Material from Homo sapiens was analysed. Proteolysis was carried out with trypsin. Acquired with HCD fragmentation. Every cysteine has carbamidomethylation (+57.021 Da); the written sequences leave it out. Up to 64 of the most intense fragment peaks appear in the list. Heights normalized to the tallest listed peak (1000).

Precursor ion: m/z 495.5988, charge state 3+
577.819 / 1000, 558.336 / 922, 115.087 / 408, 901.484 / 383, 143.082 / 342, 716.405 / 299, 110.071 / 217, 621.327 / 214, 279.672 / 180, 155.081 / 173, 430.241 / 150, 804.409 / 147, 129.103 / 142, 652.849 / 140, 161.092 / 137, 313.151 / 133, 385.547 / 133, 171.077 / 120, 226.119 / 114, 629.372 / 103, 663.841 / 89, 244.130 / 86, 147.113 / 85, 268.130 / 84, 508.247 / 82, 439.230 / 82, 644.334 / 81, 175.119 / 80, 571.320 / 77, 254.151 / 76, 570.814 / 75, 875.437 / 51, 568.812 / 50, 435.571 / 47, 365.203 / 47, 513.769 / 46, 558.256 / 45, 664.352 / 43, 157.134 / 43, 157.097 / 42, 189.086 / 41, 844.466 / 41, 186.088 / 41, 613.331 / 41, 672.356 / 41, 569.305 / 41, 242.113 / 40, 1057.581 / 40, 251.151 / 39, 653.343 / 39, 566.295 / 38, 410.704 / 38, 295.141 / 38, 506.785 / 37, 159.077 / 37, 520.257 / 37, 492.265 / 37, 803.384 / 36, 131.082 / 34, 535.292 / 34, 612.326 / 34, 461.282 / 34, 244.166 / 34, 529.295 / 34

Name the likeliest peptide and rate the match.
1. AATSPGVGQSAPGTRK (prob. 99%)

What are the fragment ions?
115.09: a2, 129.10: y1-H2O, 131.08: internal-SA-CO, 143.08: b2, 147.11: y1, 155.08: internal-PG, 157.10: internal-GV, 159.08: internal-SA, 161.09: internal-TS-CO, 171.08: internal-TS-H2O, 186.09: internal-GQ, 189.09: internal-TS, 226.12: b3-H2O, 242.11: internal-SPG, 244.13: b3, 254.15: internal-PGV, 279.67: y5++, 313.15: b4-H2O, 439.23: internal-PGVGQ, 461.28: y4, 492.27: y10-NH3++, 529.30: y11++, 558.34: y5, 566.30: b7-H2O, 568.81: y12-H2O++, 569.31: y12-NH3++, 577.82: y12++, 612.33: y13-H2O++, 621.33: y13++, 629.37: y6, 716.41: y7, 844.47: y8, 901.48: y9, 1057.58: y11